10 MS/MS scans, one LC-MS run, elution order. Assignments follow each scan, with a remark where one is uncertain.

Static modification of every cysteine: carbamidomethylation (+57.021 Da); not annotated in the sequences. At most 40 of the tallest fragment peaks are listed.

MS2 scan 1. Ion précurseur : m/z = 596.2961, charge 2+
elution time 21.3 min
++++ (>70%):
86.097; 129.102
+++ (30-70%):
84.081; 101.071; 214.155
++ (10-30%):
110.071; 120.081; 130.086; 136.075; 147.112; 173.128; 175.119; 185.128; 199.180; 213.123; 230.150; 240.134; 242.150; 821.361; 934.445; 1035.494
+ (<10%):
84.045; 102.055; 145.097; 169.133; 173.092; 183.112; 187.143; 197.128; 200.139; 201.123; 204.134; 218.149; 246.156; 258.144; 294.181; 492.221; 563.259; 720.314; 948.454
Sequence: KEGQEKEESK
Chance of being right: 0.90
Modified residues: none
Formula: C48H82N14O21
Mass error: -0.2 ppm
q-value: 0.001
Neutral mass: 1190.578 Da
Fragment matches: 84.045 immonium E-H2O, 84.081 immonium K-NH3, 101.071 immonium Q, 102.055 immonium E, 129.102 y1-H2O, 130.086 y1-NH3, 147.112 y1, 230.150 a2, 240.134 b2-H2O, 258.144 b2, 492.221 y4, 934.445 y8

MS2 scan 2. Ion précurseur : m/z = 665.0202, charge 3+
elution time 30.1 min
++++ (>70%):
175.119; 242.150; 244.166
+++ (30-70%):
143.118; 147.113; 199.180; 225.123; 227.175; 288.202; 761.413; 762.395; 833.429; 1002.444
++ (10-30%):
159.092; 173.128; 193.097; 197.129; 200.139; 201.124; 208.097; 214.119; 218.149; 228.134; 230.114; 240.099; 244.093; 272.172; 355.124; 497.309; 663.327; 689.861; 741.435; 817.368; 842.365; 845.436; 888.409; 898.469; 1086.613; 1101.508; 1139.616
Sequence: LQENLQQLQHSTNQLAK
Chance of being right: 0.90
Modified residues: none
Formula: C84H141N27O29
Mass error: -0.0 ppm
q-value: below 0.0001
Neutral mass: 1992.039 Da
Fragment matches: 147.113 y1, 200.139 y2-H2O, 201.124 y2-NH3, 218.149 y2, 225.123 b2-NH3, 242.150 b2, 689.861 y12-NH3^2+, 761.413 y7, 898.469 y8, 1139.616 y10

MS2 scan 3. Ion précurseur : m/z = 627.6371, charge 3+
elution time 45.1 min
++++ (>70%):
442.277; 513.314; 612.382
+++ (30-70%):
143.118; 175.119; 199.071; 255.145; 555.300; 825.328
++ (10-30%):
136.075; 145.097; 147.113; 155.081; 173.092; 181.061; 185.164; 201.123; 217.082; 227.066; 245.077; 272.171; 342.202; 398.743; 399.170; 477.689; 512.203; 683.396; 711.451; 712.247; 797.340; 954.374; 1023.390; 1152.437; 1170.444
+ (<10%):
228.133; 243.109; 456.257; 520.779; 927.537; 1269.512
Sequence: [Gln->pyro-Glu]-QDTVWDIEEVPRPEGK
Chance of being right: 0.65
Neutral mass: 1879.889 Da
Fragment matches: 147.113 y1, 199.071 a2, 227.066 b2, 342.202 y6^2+, 456.257 y8^2+, 520.779 y9^2+, 683.396 y6

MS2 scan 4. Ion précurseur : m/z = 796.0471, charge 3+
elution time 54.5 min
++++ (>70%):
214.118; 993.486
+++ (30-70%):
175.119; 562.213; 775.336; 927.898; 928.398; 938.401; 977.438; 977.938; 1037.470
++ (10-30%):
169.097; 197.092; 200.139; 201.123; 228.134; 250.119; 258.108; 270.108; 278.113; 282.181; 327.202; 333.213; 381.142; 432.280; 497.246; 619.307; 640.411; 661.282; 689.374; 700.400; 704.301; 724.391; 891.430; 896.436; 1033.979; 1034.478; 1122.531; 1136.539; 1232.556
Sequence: KDGSCGVAYVVQEPGDYEVSVK
Chance of being right: 0.99
Modified residues: only the fixed ones
Formula: C103H160N26O37S
Mass error: +1.5 ppm
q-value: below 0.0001
Neutral mass: 2385.119 Da
Fragment matches: 200.139 internal VQ-CO, 228.134 internal VQ, 258.108 internal QE, 270.108 internal PGD, 327.202 internal VVQ, 333.213 y3, 432.280 y4, 497.246 y9^2+, 562.213 internal PGDYE, 661.282 internal PGDYEV, 704.301 b7, 724.391 y6, 775.336 b8, 896.436 y8, 938.401 b9, 993.486 y9, 1034.478 y19-H2O^2+, 1037.470 b10, 1122.531 y10, 1136.539 b11

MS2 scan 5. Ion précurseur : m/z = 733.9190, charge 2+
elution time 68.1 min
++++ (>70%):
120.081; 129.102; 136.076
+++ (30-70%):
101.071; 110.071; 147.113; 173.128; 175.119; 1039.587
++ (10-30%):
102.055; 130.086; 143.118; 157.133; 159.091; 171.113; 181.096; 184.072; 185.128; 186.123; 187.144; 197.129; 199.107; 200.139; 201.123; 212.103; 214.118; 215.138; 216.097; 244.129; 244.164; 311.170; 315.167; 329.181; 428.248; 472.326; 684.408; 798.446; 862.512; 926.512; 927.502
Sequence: unidentified
Neutral mass: 1465.823 Da

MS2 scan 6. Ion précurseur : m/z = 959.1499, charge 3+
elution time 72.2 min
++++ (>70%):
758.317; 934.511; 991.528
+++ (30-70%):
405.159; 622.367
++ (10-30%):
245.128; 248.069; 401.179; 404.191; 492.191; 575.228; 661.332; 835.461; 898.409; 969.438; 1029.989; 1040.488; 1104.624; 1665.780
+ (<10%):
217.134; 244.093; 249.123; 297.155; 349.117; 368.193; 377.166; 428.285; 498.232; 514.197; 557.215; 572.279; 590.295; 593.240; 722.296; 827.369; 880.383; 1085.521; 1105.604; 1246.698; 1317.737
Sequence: AGFQSVAPSGGAGASGGAGAAAALGPGGTPGPPVR
Chance of being right: 0.90
Modified residues: none
Formula: C123H195N39O41
Mass error: -3.3 ppm
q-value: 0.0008
Neutral mass: 2874.428 Da
Fragment matches: 404.191 b4, 572.279 b6-H2O, 590.295 b6, 622.367 y6, 661.332 b7, 934.511 y10, 991.528 y11, 1104.624 y12, 1246.698 y14, 1317.737 y15

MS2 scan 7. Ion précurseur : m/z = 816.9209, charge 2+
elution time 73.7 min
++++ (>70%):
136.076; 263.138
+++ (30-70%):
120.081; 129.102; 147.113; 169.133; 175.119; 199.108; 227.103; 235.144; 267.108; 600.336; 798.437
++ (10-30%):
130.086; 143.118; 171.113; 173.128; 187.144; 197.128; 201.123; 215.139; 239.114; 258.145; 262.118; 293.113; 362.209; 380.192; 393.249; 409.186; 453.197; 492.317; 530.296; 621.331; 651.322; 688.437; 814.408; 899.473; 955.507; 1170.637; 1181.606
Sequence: none found
Neutral mass: 1631.827 Da

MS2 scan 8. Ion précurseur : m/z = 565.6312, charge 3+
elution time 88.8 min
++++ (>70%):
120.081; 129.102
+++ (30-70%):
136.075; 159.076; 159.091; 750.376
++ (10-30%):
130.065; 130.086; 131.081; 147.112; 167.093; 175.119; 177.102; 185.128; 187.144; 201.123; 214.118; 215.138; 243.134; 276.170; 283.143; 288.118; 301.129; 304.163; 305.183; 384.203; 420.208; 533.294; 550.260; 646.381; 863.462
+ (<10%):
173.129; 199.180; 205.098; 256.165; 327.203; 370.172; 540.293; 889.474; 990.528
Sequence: no peptide assigned
Neutral mass: 1693.872 Da

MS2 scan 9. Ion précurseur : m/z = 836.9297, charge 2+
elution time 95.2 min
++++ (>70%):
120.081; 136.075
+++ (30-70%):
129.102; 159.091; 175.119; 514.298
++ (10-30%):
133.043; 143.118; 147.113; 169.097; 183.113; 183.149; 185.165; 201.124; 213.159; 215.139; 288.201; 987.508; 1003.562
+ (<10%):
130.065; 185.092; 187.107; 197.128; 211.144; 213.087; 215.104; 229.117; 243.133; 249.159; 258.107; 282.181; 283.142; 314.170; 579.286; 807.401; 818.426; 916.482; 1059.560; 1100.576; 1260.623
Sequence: VDVVCLASLSDPELR
Chance of being right: 0.99
Modified residues: only the fixed ones
Formula: C71H121N19O25S
Mass error: -3.2 ppm
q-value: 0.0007
Neutral mass: 1671.845 Da
Fragment matches: 133.043 immonium C(cam), 175.119 y1, 187.107 a2, 215.104 b2, 288.201 y2, 314.170 b3, 514.298 y4, 987.508 y9, 1260.623 y11

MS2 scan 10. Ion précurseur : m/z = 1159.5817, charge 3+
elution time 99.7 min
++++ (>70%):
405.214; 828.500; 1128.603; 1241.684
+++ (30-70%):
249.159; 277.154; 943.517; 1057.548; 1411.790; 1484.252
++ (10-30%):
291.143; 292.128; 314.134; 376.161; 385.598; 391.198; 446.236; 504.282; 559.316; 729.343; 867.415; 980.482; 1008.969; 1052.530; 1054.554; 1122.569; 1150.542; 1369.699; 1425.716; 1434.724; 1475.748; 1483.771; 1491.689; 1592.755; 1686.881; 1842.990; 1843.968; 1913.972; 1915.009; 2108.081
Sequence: unidentified
Neutral mass: 3475.723 Da

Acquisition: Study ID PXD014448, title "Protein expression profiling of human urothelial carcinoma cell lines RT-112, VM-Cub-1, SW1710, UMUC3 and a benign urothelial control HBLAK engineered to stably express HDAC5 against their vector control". Organism of origin: Homo sapiens. The study examines how stable lentiviral overexpression of HDAC5 changes the proteome of four urothelial carcinoma cell lines (RT112, VM-Cub-1, SW1710, UM-UC-3), each compared with its vector-only control. A benign immortalized urothelial cell line (HBLAK) with vector only was included as a non-cancerous reference. Experimental condition: strain: UM-UC-3; material: cultured cells; genotype: empty vector control; health: urothelial carcinoma; medium: DMEM GlutaMAX with 10% fetal calf serum. Protein digestion was performed with trypsin. Mass spectrometer Q Exactive, fragmentation HCD.